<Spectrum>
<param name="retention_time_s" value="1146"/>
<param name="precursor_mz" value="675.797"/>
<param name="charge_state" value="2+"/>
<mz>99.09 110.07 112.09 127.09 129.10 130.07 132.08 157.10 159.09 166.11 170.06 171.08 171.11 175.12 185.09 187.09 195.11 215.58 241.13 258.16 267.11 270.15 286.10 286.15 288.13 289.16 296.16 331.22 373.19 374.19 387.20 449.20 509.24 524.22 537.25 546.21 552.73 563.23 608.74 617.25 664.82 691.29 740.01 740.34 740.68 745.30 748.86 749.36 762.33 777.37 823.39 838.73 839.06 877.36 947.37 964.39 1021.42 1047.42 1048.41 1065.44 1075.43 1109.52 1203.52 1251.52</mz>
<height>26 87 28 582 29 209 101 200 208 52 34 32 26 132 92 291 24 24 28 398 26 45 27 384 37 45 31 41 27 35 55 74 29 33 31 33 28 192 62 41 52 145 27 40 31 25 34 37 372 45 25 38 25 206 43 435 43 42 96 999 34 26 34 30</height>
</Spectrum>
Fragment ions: 175.12 = y(1) +R, 289.16 = y(2) +N, 449.20 = y(3) +C[Carbamidomethyl], 563.23 = y(4) +N, 691.29 = y(5) +Q, 762.33 = y(6) +A, 877.36 = y(7) +D, 964.39 = y(8) +S, 1065.44 = y(9) +T, 1251.52 = y(10) +W, 286.15 = b(2) +VW, 387.20 = b(3) +T, 546.21 = y(4)-NH3, 745.30 = y(6)-NH3, 947.37 = y(8)-NH3, 1047.42 = y(9)-H2O, 1048.41 = y(9)-NH3, 524.22 = y(9)-H2O²⁺, 617.25 = y(10)-H2O²⁺, 258.16 = a(2), 288.13 = WT internal, 112.09 = immonium R-NH3, 159.09 = immonium W
Best candidate: VWTSDAQNC[Carbamidomethyl]NR (confidence 99%)
PTMs: carbamidomethylation on C9 | Theoretical neutral mass: 1349.5782 Da | Intensity explained: 60% | Bonds covered: 10 of 10 | From protein: Acyl-CoA dehydrogenase (FRAAL3976, Q0RIP9) | Protein positions: 538-548 | Neutral mass: 1349.579 Da | Residues the ladder does not order: none

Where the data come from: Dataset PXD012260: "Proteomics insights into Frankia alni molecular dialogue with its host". The sample was obtained from Frankia alni ACN14a. Sample conditions: strain: ACN14a. Proteins were proteolysed with trypsin. Source instrument: Q Exactive.